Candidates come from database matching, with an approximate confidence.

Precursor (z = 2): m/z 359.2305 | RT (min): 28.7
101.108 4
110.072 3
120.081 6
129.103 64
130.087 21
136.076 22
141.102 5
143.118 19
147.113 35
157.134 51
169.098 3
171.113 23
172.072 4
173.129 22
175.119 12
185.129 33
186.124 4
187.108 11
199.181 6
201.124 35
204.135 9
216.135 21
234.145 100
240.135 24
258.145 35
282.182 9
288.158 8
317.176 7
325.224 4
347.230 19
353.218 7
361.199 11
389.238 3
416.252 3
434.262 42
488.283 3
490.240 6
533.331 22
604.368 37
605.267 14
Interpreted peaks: 147.113 [y1], 234.145 [y2], 347.230 [y3], 434.262 [y4], 533.331 [y5], 604.368 [y6], 185.129 [b2], 129.103 [y1-18], 130.087 [y1-17], 216.135 [y2-18], 416.252 [y4-18], 353.218 [b4-18], 157.134 [a2], 143.118 [internal AV-28], 169.098 [internal VS-18], 171.113 [internal AV], 173.129 [internal SI-28], 187.108 [internal VS], 201.124 [internal SI], 240.135 [internal AVS-18], 258.145 [internal AVS], 288.158 [internal SIS], 101.108 [K immonium]
Candidate sequences: {"IAVSISK": "99%"}
Mods: none
Elemental formula: C32H60N8O10
Monoisotopic mass: 716.4432 Da
Precursor error: +4.5 ppm
Share of listed intensity explained: 83%

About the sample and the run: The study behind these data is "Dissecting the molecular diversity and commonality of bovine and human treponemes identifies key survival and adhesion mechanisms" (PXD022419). Digestion of the proteins employed trypsin. The instrument in this experiment was Q Exactive.